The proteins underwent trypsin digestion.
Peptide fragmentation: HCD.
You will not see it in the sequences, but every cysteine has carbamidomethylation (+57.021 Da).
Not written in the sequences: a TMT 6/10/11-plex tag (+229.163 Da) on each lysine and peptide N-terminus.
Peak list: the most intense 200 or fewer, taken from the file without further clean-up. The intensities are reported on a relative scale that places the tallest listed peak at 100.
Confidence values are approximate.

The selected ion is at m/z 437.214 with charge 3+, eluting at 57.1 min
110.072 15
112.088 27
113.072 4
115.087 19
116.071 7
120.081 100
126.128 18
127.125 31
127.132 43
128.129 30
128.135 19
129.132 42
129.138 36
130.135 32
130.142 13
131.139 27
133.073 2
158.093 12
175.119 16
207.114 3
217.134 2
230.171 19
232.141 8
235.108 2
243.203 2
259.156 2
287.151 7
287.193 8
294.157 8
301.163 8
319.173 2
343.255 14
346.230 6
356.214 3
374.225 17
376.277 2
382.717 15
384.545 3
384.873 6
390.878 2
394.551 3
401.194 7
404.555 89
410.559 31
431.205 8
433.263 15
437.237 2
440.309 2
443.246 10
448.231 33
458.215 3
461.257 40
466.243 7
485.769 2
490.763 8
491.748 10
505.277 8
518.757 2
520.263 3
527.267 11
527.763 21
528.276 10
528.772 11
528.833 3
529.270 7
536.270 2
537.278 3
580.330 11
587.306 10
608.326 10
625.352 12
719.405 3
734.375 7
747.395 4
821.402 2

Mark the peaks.
- y1 +R, 175.119
- y2 +G, 232.141
- b1 +G, 287.193
- b2 +S, 374.225
- b3 +S, 461.257
- b4 +F, 608.326
- b5²⁺ +R, 382.717
- y1-NH3, 158.093
- y3-H3PO4, 301.163
- y4-H3PO4, 448.231
- b2-H2O, 356.214
- b3-H2O, 443.246
- b5-NH3, 747.395
- b7-H3PO4²⁺, 490.763
- a2, 346.230
- a3, 433.263
- a4, 580.330
- precursor-H3PO4³⁺, 404.555
- internal SF-CO, 207.114
- internal SF, 235.108
- imm. R-NH3, 112.088
- imm. F, 120.081
- tag ion, 230.171
- reporter, 126.128
- reporter, 127.125
- reporter, 127.132
- reporter, 128.129
- reporter, 128.135
- reporter, 129.132
- reporter, 129.138
- reporter, 130.135
- reporter, 130.142
- reporter, 131.139

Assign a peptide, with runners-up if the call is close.
GSSFRFS[+79.9663]GR
Conf.: secure, 98%

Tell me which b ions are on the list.
b1, b2, b3, b4 and b5.

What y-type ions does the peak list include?
y1 and y2.

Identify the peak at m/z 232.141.
Peak at m/z 232.141, assigned y2: the last 2 residues (GR), charge 1+.

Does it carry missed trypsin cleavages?
Missed after R5; count 1.